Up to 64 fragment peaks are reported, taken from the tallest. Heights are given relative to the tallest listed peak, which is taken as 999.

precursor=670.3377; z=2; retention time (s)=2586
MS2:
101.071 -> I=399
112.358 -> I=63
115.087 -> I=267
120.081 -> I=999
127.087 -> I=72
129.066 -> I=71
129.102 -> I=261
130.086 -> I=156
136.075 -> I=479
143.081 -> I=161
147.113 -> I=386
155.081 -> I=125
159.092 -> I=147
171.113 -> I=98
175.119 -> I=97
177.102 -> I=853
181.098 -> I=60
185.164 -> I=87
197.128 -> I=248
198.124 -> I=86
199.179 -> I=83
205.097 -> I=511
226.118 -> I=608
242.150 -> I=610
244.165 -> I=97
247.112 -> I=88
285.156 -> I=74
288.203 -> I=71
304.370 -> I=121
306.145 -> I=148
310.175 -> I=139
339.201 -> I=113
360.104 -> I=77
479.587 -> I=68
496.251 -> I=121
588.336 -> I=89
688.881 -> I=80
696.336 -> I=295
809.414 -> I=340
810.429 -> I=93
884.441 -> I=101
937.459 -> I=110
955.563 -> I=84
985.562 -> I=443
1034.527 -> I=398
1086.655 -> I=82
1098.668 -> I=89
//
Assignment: GFTPQLAEWYK, 99%
Mods: none
Precursor error: +0.0 ppm
Intensity explained: 69%
Bond coverage: 7 of 10
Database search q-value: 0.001
Assignments: 101.071 -> imm. Q, 120.081 -> imm. F, 129.102 -> y1-18, 130.086 -> y1-17, 136.075 -> imm. Y, 147.113 -> y1, 159.092 -> imm. W, 177.102 -> a2, 198.124 -> int(PQ-28), 205.097 -> b2, 226.118 -> int(PQ), 242.150 -> int(QL), 306.145 -> b3, 310.175 -> y2, 339.201 -> int(PQL), 496.251 -> y3, 696.336 -> y5, 809.414 -> y6, 1034.527 -> y8

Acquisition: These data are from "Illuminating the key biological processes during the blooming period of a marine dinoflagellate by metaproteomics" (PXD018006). The sample analysed here came from Prorocentrum donghaiense. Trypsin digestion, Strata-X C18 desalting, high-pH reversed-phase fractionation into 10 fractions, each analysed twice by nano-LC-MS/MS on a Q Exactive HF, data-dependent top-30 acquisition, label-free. Conditions of this sample: material: cells (field phytoplankton); setting: coastal sea, dinoflagellate bloom area; extract: tryptic peptides, high-pH reversed-phase fraction. The proteins underwent trypsin digestion. MS instrument: Q Exactive HF | fragmentation: HCD.